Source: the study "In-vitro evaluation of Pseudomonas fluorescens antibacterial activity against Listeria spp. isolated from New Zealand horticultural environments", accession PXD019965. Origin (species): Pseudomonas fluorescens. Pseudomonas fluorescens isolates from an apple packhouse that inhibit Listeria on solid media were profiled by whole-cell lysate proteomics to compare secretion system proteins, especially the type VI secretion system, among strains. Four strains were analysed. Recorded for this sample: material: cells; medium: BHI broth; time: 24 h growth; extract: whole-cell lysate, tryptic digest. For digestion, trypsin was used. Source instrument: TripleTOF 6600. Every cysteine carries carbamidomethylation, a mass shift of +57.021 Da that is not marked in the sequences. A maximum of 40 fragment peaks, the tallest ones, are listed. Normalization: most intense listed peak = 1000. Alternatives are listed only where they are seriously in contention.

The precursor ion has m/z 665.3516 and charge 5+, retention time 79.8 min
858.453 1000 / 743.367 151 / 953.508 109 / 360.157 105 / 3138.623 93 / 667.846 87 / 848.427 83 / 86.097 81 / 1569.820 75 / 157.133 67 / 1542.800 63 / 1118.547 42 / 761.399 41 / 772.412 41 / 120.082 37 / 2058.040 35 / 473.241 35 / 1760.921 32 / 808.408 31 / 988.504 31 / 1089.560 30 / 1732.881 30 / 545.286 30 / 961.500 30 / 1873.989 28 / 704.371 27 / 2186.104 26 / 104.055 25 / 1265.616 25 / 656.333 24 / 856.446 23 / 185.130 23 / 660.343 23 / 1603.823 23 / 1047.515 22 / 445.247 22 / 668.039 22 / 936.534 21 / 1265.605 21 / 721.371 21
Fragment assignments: immonium L/I at 86.097, immonium F at 120.082, a2 at 157.133, b2 at 185.130, y6 at 656.333, y7 at 743.367, y8 at 856.446, y9 at 953.508, y29(2+) at 1569.820, y17 at 1760.921, y18 at 1873.989, y29 at 3138.623
Hits:
* ALPTERFEVTSAFLSGRPQPGQPLSVADHSK | toss-up, 60%
Neutral mass: 3321.722 Da